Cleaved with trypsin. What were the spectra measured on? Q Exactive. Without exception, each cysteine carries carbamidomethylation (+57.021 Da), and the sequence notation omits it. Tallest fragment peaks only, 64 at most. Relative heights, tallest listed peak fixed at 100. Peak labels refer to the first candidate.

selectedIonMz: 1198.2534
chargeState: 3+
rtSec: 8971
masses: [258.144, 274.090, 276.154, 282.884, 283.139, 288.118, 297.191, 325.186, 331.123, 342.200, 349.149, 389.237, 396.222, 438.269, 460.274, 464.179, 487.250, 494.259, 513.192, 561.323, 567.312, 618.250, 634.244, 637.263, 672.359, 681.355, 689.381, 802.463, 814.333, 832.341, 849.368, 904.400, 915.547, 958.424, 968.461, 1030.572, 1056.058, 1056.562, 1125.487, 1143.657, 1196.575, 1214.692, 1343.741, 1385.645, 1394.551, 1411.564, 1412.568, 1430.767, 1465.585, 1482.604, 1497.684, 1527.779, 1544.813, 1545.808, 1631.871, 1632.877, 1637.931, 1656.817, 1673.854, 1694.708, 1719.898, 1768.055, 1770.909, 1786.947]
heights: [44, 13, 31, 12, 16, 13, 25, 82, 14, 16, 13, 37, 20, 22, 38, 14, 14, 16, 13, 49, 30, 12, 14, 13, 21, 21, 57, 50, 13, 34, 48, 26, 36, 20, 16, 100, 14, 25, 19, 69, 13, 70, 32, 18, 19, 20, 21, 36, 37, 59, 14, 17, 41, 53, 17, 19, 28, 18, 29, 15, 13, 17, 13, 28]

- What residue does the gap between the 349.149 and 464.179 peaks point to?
  They sit 115.030 apart, and that matches aspartate (D) (residue mass 115.027).

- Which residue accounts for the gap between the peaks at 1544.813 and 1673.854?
  Between the peaks lies a gap of 129.041, matching glutamate (E), for which the residue mass is 129.043.

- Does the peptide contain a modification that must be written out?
  No reportable modification.

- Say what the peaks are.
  {"258.144": "y2-H2O", "276.154": "y2", "283.139": "APN internal", "288.118": "DAT internal", "325.186": "PNI internal", "331.123": "ENS internal", "342.200": "LDL internal", "349.149": "b3", "389.237": "y3", "396.222": "APNI internal", "438.269": "PNIL internal", "460.274": "y4", "464.179": "b4", "561.323": "y5", "567.312": "PNILE internal", "618.250": "b6-H2O", "672.359": "y6-NH3", "681.355": "PNILEN internal", "689.381": "y6", "802.463": "y7", "832.341": "b8-NH3", "849.368": "b8", "915.547": "y8", "1030.572": "y9", "1056.058": "y19(2+)", "1056.562": "y19(2+) iso1", "1143.657": "y10", "1214.692": "y11", "1343.741": "y12", "1394.551": "b14-NH3", "1411.564": "b14", "1412.568": "b14 iso1", "1430.767": "y13", "1465.585": "b15-NH3", "1482.604": "b15", "1527.779": "y14-NH3", "1544.813": "y14", "1545.808": "y14 iso1", "1656.817": "y15-NH3", "1673.854": "y15", "1786.947": "y16"}

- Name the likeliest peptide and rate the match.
  YGQDATNVGDEGGFAPNILENSEALDLLQTAIEK (0.99)

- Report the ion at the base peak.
  m/z 1030.572 is assigned as y9, that is, the last 9 residues (DLLQTAIEK), charge 1+.